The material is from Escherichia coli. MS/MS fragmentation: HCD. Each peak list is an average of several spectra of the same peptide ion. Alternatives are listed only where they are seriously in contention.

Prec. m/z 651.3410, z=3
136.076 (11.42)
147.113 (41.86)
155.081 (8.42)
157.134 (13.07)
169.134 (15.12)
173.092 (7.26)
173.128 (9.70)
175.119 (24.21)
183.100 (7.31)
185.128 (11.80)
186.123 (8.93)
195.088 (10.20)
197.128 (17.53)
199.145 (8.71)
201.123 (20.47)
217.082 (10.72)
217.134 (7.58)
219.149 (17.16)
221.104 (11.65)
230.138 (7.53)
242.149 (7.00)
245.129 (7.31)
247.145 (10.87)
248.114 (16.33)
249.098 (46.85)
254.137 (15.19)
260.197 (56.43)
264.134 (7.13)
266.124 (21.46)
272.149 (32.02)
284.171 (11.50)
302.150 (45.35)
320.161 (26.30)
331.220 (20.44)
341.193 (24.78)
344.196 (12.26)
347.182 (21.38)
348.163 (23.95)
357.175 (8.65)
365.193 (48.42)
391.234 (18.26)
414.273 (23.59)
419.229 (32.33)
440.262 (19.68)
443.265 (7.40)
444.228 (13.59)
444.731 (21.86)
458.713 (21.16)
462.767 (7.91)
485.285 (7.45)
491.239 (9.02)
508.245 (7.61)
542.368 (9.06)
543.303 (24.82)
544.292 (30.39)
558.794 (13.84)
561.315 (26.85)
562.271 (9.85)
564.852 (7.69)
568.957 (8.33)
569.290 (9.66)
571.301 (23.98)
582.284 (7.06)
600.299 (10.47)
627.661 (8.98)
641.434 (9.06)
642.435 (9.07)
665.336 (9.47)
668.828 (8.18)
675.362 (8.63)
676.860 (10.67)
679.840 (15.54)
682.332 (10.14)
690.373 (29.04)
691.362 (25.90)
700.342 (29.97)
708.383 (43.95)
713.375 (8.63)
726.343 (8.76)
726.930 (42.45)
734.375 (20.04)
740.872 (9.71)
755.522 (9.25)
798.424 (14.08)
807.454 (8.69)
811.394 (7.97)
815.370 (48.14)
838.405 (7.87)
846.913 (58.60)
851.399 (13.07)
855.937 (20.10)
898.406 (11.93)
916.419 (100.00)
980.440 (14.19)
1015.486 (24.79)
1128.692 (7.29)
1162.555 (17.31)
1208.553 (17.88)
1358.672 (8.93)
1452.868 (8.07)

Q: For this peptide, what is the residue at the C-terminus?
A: Residue: lysine (K).

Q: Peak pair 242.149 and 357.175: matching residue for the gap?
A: The spacing comes out at 115.026. That corresponds to aspartate (D), residue mass 115.027.

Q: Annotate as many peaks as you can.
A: 147.113 y1, 260.197 y2, 462.767 y8^2, 734.375 y13^2, 798.424 y14^2, 855.937 y15^2, 627.661 y17^3, 242.149 b3, 357.175 b4, 600.299 b6, 740.872 b14^2, 846.913 b16^2, 582.284 b6-H2O, 838.405 b16-NH3^2

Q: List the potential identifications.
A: AGIDKDIEGEARPQPDIK, probability 99%